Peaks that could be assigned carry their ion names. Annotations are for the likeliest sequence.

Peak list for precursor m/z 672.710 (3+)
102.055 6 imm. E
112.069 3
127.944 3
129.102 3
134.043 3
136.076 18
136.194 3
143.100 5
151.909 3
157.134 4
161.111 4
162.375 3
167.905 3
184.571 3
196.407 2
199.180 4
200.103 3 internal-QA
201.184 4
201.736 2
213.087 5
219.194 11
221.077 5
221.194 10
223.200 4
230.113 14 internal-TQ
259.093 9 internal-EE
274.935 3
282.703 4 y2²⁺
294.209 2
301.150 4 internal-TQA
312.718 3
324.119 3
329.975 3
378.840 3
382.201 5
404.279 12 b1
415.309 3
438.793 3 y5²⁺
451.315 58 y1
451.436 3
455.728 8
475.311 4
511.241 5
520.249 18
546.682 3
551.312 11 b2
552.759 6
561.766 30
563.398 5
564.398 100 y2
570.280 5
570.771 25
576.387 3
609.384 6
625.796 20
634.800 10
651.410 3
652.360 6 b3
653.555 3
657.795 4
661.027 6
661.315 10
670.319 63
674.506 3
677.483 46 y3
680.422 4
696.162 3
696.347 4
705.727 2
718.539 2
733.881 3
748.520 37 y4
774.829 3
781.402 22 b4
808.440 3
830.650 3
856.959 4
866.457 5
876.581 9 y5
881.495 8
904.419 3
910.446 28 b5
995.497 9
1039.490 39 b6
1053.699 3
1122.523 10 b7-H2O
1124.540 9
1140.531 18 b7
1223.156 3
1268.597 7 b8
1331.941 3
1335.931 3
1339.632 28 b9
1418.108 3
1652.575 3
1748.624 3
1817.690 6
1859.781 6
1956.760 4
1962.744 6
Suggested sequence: [+304.2054]-VM[+15.9949]TEEETQAILK[+304.2054]
Certainty: 0.99
Modifications: an iTRAQ 8-plex tag on the N-terminus, oxidation on M2 and an iTRAQ 8-plex tag on K12; Share of listed intensity explained: 50%; Bonds covered: 11 of 11; Measured neutral mass: 2015.108 Da; Residues the ladder does not order: none

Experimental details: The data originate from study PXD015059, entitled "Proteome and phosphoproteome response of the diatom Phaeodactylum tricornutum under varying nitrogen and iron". The biological material was derived from Phaeodactylum tricornutum. Sample conditions: material: cells; fraction: fraction 4. Spectra from LTQ Orbitrap Velos.